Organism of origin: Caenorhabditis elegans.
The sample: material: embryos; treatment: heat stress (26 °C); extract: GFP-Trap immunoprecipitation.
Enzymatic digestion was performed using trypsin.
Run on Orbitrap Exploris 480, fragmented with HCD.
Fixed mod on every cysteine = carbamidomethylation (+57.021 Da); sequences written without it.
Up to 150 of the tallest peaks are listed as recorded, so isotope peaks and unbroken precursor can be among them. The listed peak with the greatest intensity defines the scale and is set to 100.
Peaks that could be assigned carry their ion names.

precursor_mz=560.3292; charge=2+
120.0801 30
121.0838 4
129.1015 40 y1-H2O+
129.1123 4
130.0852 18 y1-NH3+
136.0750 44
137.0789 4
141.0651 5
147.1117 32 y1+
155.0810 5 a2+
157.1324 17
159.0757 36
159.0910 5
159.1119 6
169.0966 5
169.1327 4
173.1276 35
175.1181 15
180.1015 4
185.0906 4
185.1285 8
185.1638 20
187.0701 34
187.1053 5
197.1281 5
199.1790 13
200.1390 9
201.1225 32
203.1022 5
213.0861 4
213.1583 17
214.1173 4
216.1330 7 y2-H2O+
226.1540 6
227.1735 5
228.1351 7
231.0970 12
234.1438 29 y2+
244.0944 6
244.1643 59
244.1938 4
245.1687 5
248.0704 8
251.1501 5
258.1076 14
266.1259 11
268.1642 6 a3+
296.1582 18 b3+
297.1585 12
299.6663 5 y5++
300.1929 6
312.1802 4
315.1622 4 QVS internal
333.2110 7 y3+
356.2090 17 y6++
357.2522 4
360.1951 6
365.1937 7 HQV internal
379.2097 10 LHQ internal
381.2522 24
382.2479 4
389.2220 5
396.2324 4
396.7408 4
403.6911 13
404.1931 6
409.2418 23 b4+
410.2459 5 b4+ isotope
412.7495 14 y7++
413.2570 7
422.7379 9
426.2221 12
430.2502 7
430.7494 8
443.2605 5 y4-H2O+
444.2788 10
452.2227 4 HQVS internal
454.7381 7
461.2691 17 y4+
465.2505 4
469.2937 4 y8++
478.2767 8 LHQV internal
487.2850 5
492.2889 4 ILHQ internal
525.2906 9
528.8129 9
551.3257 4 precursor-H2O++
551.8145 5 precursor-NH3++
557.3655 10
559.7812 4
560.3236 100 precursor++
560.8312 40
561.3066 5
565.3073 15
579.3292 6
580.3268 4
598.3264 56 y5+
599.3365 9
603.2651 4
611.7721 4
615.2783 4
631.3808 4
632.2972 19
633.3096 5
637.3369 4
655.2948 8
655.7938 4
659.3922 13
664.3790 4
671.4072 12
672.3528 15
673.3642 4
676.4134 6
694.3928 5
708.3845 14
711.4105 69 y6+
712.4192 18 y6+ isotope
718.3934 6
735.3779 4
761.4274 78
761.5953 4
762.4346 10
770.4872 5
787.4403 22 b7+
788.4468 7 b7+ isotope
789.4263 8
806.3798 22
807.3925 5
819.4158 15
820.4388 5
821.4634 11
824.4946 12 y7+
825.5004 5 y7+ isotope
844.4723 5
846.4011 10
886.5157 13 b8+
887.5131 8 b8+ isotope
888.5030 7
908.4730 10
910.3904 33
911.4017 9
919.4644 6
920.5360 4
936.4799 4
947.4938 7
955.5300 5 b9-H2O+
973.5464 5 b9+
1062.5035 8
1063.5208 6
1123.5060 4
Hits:
* [Gln->pyro-Glu]-QALILHQVSK | 99%
PTMs: cyclisation to pyroglutamate on the N-terminus; Matched intensity: 34%; Bonds covered: 8 of 9; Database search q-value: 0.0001; Source protein: WD_REPEATS_REGION domain-containing protein (sec-31, G5EFY6); Residues: 700-709; Protein's organism: Caenorhabditis elegans; Neutral mass: 1118.644 Da; Order not shown by the fragments: Q1-A2